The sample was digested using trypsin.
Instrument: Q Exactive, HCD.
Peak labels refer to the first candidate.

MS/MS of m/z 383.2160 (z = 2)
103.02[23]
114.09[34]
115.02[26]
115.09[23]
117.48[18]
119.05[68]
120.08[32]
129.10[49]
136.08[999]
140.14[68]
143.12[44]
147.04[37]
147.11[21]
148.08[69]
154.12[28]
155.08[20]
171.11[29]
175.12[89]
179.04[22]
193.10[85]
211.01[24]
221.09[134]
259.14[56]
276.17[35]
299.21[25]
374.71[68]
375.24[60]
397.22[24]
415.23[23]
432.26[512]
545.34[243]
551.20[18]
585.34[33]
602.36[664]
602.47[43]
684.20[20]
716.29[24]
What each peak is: y1 = 175.12 | y2 = 276.17 | y3 = 375.24 | y4 = 432.26 | y5 = 545.34 | y6 = 602.36 | b2 = 221.09 | y2-17 = 259.14 | y4-17 = 415.23 | y6-17 = 585.34 | a2 = 193.10 | p-17(2+) = 374.71 | int GL-28 = 143.12 | int GL = 171.11 | imm Y = 136.08
Match: YGLGVTR [99%]
Mods: none | Chemical formula: C34H56N10O10 | Matched intensity: 81% | Backbone bonds with an ion: 6 of 6 | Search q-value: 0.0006 | Stretches of unproven order: none